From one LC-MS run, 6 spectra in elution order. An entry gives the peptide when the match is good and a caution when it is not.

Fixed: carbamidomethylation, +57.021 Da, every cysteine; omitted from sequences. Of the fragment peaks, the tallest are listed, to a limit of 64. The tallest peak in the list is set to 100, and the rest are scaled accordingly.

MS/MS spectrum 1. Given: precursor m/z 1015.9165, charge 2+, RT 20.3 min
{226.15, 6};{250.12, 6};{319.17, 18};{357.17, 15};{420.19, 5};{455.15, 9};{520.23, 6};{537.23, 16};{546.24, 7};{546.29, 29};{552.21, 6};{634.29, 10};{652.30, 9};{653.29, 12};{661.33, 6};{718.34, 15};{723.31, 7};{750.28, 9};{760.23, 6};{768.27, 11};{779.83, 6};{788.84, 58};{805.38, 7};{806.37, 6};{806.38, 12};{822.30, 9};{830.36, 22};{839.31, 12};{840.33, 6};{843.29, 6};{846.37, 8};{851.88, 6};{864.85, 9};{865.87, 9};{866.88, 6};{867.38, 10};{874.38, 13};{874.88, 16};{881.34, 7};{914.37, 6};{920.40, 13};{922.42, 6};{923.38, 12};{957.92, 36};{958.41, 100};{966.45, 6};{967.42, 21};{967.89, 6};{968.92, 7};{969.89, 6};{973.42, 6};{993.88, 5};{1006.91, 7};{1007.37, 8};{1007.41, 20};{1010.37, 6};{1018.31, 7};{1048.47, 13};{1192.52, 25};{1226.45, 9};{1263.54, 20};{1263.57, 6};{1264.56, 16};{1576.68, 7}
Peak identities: 319.17 is y3, 357.17 is b4-H3PO4, 455.15 is b4, 546.29 is y6, 552.21 is b5, 661.33 is y7, 718.34 is y8, 750.28 is b7-H2O, 768.27 is b7, 779.83 is y17-H2O 2+, 788.84 is y17 2+, 805.38 is y9, 830.36 is y18-H3PO4 2+, 839.31 is b8, 914.37 is y19-NH3 2+, 920.40 is y10, 1006.91 is precursor-H2O 2+, 1007.41 is precursor-NH3 2+, 1048.47 is y11, 1192.52 is y13, 1226.45 is b12, 1263.54 is y14, 1576.68 is y17
What it could be:
#1 SVST[+79.9663]PSEAGSQDSGDGAVGSR | 0.55
#2 S[+79.9663]VSTPSEAGSQDSGDGAVGSR | 0.30
#3 SVS[+79.9663]TPSEAGSQDSGDGAVGSR | 0.15
Localization is not certain.
From protein: Cytoplasmic dynein 1 intermediate chain 2 (DYNC1I2, Q13409)
Location: 92-112
Measured neutral mass: 2029.818 Da

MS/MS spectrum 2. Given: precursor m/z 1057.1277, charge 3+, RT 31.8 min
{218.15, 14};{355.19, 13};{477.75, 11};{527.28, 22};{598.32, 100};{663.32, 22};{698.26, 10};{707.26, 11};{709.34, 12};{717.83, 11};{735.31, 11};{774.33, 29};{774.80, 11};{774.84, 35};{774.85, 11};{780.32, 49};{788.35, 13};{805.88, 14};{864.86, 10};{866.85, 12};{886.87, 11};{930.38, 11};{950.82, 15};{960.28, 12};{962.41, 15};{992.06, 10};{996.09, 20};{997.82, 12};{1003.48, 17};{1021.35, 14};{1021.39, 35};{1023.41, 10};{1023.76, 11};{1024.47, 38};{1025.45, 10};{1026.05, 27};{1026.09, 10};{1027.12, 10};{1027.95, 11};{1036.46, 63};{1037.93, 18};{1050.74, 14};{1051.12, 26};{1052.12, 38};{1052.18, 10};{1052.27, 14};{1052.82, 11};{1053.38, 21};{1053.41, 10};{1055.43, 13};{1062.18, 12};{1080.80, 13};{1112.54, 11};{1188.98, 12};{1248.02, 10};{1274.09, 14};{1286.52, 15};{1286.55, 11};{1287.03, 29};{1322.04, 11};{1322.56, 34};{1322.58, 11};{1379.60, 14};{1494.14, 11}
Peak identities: 218.15 is y2, 527.28 is b5, 598.32 is b6, 774.33 is y14 2+, 774.84 is y14 2+ M+1, 864.86 is y15 2+, 1024.47 is precursor-H3PO4 3+, 1027.95 is b19 2+, 1037.93 is y18 2+, 1051.12 is precursor-H2O 3+, 1286.52 is y23 2+, 1287.03 is y23 2+ M+1, 1322.04 is y24 2+
What it could be:
#1 SPQTLAPVGEDAM[+15.9949]KT[+79.9663]PS[+79.9663]PAAEDAREPEAK | 0.90
Precursor error: -3.5 ppm
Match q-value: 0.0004
From protein: Symplekin (SYMPK, Q92797)
Location: 1243-1271
Measured neutral mass: 3168.361 Da

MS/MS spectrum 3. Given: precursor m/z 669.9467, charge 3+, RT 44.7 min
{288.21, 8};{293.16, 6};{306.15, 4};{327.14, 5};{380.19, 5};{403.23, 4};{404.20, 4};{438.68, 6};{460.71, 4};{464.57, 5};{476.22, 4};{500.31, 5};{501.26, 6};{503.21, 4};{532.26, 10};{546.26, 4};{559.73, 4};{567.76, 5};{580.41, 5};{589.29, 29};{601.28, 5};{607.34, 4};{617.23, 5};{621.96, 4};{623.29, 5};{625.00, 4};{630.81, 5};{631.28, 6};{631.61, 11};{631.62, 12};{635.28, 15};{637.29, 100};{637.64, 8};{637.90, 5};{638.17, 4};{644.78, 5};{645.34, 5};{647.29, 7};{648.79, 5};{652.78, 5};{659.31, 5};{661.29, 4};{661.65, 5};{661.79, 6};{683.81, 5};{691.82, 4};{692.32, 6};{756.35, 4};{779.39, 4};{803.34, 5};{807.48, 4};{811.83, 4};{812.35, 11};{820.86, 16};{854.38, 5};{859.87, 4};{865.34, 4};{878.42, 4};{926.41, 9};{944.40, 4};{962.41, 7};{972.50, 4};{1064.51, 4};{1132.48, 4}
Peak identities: 288.21 is y2, 403.23 is y3, 438.68 is b7 2+, 532.26 is y4, 589.29 is y5, 617.23 is b11 2+, 635.28 is y11 2+, 637.29 is precursor-H3PO4 3+, 661.29 is b12-H3PO4 2+, 661.79 is b12-H3PO4 2+ M+1, 691.82 is y12 2+, 692.32 is y12 2+ M+1, 756.35 is y13 2+, 811.83 is b15-H3PO4 2+, 812.35 is y14-NH3 2+, 820.86 is y14 2+, 1132.48 is y10
What it could be:
#1 S[+79.9663]SLEELHGDANWGEDLR | 0.55
#2 SS[+79.9663]LEELHGDANWGEDLR | 0.45
Localization is not certain.
From protein: SUN domain-containing protein 2 (SUN2, Q9UH99)
Location: 84-100
Measured neutral mass: 2006.818 Da

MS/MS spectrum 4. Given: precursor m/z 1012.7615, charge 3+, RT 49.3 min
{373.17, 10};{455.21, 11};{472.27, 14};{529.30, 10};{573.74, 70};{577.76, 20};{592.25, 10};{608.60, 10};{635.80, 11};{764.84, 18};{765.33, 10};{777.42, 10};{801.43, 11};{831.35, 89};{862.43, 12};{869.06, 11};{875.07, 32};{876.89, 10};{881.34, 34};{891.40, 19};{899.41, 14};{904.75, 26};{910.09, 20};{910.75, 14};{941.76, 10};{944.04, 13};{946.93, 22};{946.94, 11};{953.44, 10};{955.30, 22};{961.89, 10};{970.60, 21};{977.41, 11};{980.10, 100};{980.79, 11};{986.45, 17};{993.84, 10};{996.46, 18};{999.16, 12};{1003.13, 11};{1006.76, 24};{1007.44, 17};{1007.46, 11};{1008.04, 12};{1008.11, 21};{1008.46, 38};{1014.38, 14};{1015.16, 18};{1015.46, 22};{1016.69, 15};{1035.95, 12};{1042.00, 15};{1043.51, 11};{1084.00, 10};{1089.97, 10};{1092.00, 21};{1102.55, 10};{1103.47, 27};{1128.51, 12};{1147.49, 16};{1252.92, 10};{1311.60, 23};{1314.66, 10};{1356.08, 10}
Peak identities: 577.76 is y10 2+, 831.35 is y7, 955.30 is b9, 980.10 is precursor-H3PO4 3+, 1006.76 is precursor-H2O 3+, 1103.47 is b20 2+
What it could be:
#1 KEDGS[+79.9663]ADGDPVQIDFIDSHVPGEDEER | 0.55
Measured neutral mass: 3035.263 Da

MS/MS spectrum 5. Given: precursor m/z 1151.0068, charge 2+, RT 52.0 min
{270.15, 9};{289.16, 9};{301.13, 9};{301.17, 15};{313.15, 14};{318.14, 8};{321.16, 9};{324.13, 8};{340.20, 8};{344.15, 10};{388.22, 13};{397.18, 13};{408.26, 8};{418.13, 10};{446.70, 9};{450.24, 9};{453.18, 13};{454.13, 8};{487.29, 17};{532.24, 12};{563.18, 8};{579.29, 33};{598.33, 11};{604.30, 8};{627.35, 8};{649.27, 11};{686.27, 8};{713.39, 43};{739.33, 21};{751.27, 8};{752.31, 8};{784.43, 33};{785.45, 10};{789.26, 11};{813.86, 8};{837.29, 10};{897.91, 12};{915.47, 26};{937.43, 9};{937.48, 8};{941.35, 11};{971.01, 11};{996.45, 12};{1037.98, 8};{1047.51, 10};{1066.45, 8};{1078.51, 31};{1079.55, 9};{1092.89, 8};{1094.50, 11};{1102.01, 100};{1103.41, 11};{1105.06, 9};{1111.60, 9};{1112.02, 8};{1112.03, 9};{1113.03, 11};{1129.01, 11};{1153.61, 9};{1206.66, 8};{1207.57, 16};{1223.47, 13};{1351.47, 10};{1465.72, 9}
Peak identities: 289.16 is y2, 388.22 is y3, 487.29 is y4, 579.29 is b5-H3PO4, 598.33 is y5-H2O, 604.30 is y10 2+, 713.39 is y6, 739.33 is b6-H3PO4, 784.43 is y7, 837.29 is b6, 915.47 is y8, 996.45 is b9-H3PO4, 1037.98 is y18-H3PO4 2+, 1078.51 is y9, 1102.01 is precursor-H3PO4 2+, 1207.57 is y10, 1223.47 is b10
What it could be:
#1 KAYS[+79.9663]FCGTVEYMAPEVVNR | 0.95
Precursor error: -0.7 ppm
Measured neutral mass: 2299.999 Da

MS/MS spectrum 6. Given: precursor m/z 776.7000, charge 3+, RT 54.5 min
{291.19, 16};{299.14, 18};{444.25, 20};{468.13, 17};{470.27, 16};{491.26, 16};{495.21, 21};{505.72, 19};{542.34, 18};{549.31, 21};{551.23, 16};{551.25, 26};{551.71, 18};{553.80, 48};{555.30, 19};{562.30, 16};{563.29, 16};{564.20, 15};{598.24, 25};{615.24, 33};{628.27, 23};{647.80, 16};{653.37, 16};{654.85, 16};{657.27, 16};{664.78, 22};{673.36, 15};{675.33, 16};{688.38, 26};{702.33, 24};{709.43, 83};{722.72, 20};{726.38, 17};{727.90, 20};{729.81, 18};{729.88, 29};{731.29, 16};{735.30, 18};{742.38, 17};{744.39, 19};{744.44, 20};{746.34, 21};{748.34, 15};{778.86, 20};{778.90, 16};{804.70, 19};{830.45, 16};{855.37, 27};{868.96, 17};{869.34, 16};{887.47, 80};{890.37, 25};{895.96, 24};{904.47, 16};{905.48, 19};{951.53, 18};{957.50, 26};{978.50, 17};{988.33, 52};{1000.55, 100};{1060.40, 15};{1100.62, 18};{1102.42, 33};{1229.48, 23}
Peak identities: 444.25 is y8 2+, 688.38 is y5, 727.90 is y13 2+, 742.38 is y6-NH3, 830.45 is y7, 887.47 is y8, 890.37 is b8-H3PO4, 988.33 is b8, 1000.55 is y9, 1229.48 is b10
What it could be:
#1 YLM[+15.9949]AS[+79.9663]DPNLQVLGAAYIQHK | 0.70
#2 Y[+79.9663]LM[+15.9949]ASDPNLQVLGAAYIQHK | 0.20
Localization is not certain.
From protein: Plakophilin-3 (PKP3, Q9Y446)
Location: 327-346
Measured neutral mass: 2327.078 Da

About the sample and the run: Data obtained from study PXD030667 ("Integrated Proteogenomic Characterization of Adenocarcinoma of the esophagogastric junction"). Sample: Homo sapiens. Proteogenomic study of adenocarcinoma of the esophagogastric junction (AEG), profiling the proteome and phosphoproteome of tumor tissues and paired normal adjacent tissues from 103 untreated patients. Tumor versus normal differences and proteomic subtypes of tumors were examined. The digestion used trypsin. Instrument used: autoflex.